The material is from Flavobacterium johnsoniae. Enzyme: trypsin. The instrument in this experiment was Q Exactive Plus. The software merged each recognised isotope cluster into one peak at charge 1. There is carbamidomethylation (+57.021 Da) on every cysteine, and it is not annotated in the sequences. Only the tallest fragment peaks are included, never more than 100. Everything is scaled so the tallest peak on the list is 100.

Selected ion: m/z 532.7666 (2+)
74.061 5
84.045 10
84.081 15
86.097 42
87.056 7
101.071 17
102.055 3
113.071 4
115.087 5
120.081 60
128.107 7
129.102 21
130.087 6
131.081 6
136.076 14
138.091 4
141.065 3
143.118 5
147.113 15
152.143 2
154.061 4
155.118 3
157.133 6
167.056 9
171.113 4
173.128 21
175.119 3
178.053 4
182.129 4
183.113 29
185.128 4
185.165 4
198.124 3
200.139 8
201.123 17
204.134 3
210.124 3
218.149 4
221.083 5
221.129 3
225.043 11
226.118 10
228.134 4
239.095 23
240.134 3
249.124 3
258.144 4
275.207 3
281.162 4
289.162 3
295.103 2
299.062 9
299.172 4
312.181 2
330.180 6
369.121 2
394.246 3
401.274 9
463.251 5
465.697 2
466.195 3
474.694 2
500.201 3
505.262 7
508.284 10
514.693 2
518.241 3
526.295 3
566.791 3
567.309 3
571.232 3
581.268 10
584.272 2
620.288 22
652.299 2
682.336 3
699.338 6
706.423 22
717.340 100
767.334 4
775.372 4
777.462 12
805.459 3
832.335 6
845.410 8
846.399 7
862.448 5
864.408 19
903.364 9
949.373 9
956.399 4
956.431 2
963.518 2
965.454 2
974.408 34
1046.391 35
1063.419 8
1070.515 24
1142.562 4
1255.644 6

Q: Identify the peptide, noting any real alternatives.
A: VTFPN[Deamidated]GTEAK
Posterior probability: 99%

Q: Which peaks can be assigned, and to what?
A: T immonium 74.061, E-H2O immonium 84.045, K-NH3 immonium 84.081, E immonium 102.055, F immonium 120.081, y1-H2O 129.102, y1-NH3 130.087, y1 147.113, a2 173.128, b2-H2O 183.113, y2-H2O 200.139, b2 201.123, y2 218.149, b3-H2O 330.180, PN[Deamidated]GTE internal 500.201, y5 505.262, PN[Deamidated]GTEA internal 571.232, y6 620.288, y7 717.340, y8-H2O 846.399, y8 864.408, y9 965.454